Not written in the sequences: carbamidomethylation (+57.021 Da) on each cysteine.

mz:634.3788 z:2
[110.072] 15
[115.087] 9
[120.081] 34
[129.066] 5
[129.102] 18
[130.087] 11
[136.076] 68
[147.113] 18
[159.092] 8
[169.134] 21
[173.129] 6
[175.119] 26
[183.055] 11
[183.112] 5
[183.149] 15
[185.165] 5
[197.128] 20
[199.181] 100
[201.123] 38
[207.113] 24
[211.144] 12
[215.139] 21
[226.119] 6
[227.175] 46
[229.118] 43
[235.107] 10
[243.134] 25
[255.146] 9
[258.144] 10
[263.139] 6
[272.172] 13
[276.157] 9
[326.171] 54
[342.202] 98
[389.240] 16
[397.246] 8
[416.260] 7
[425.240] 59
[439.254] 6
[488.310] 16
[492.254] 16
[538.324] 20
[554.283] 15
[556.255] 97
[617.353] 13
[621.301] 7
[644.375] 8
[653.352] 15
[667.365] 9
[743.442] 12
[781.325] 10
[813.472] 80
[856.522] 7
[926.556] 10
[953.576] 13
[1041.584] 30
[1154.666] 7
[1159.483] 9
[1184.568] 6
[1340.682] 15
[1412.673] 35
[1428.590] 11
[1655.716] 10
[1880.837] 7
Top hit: ILDLPVEVIEK
Posterior probability: 0.50
Other possibilities: LLDLPVEVIEK (prob. 0.50)
Measured neutral mass: 1266.743 Da
Assignments (first sequence): 199.181 a2, 342.202 b3, 813.472 y7, 425.240 DLPV internal, 326.171 DLP internal, 227.175 b2, 1041.584 y9, 538.324 PVEVI internal, 129.102 y1-H2O, 147.113 y1, 389.240 y3, 488.310 y4, 617.353 y5, 130.087 y1-NH3, 926.556 y8, 258.144 y2-H2O, 276.157 y2, 667.365 PVEVIE internal, 1154.666 y10, 439.254 LDLP internal

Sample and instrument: Species in the dataset: Spodoptera frugiperda and Trichoplusia ni. The sample: strain: Sf21; material: cells; extract: tryptic peptides, high pH reversed-phase prefractionated; method: MaxQuant Andromeda peak list, HCD FTMS. Digestion protease: trypsin. Multiply charged fragments may be listed at their singly charged m/z, since the data were charge-deconvoluted.